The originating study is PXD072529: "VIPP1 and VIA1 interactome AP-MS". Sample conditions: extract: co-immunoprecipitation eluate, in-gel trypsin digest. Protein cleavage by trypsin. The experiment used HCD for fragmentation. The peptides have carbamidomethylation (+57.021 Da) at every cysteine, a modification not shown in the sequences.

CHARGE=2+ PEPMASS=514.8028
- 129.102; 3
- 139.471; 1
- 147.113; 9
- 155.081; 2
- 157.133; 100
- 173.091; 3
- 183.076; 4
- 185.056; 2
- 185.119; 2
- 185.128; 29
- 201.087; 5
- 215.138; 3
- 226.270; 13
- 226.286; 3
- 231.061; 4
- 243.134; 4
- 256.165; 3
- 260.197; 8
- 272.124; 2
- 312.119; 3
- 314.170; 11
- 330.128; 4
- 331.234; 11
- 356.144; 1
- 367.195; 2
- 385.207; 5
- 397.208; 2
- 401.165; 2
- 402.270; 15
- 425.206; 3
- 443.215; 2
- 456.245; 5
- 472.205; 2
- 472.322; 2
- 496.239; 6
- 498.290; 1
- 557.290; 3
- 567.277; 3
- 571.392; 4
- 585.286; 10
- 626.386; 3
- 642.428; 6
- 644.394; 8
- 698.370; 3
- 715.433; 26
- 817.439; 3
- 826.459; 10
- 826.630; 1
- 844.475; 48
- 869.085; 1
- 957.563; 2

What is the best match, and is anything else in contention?
AIEAELAALK
How sure: confident, 99%

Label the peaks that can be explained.
157.133 is a2+, 844.475 is y8+, 185.128 is b2+, 715.433 is y7+, 402.270 is y4+, 314.170 is b3+, 331.234 is y3+, 826.459 is y8-H2O+, 147.113 is y1+, 644.394 is y6+, 260.197 is y2+, 496.239 is b5-H2O+, 201.087 is int(EA), 385.207 is b4+, 183.076 is int(EA-H2O), 243.134 is int(IE), 330.128 is int(EAE), 129.102 is y1-H2O+, 626.386 is y6-H2O+, 215.138 is int(IE-CO), 256.165 is int(LAA), 173.091 is int(EA-CO), 698.370 is b7+, 312.119 is int(EAE-H2O), 443.215 is int(IEAE), 367.195 is b4-H2O+, 957.563 is y9+

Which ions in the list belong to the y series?
y1, y2, y3, y4, y6, y7, y8 and y9.

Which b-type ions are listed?
b2, b3, b4 and b7.

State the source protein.
Uncharacterized protein (CHLRE_10g417700v5, A8ID84, Chlamydomonas reinhardtii), residues 143 to 152 (not unique: other genes encoding it, 2).